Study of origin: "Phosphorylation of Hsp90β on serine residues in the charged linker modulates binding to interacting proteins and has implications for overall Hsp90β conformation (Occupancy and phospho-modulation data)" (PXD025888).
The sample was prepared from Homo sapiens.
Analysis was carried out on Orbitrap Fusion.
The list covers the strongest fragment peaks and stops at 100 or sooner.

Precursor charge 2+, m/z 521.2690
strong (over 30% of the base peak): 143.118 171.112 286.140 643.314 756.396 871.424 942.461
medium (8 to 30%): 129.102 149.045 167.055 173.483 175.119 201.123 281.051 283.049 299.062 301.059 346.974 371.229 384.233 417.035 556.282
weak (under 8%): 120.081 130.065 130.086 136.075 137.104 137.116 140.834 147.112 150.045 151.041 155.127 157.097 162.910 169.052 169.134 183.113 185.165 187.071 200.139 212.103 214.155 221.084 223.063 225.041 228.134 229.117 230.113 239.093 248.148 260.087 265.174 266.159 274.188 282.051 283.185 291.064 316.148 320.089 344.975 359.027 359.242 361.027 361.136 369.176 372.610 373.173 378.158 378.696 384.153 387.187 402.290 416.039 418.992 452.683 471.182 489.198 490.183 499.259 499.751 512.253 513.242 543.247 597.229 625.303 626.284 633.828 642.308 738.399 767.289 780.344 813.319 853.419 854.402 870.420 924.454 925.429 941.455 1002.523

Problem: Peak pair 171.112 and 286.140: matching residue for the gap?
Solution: The interval measures 115.028 and matches aspartate (D), residue mass 115.027.

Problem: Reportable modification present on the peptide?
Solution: Yes, list a heavy SILAC label on K10.

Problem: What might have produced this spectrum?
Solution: VADISGDTQK(+8)
Confidence: secure

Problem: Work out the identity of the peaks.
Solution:
m/z 137.116: y1-H2O
m/z 143.118: a2
m/z 155.127: y1
m/z 171.112: b2
m/z 183.113: int IS-H2O
m/z 187.071: int AD
m/z 201.123: int IS
m/z 212.103: int TQ-H2O
m/z 229.117: int DI
m/z 230.113: int TQ
m/z 260.087: int SGD
m/z 265.174: y2-H2O
m/z 266.159: y2-NH3
m/z 283.185: y2
m/z 286.140: b3
m/z 316.148: int DIS
m/z 361.136: int SGDT
m/z 373.173: int DISG
m/z 384.233: y3
m/z 387.187: int ADIS
m/z 499.259: y4
m/z 556.282: y5
m/z 625.303: y6-H2O
m/z 626.284: y6-NH3
m/z 643.314: y6
m/z 756.396: y7
m/z 853.419: y8-H2O
m/z 854.402: y8-NH3
m/z 871.424: y8
m/z 924.454: y9-H2O
m/z 925.429: y9-NH3
m/z 942.461: y9

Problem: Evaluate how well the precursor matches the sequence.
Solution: Calculation gives m/z 521.2688, hence an error of +0.5 ppm.

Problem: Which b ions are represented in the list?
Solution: b2 and b3.

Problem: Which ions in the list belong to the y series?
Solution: y1, y2, y3, y4, y5, y6, y7, y8 and y9.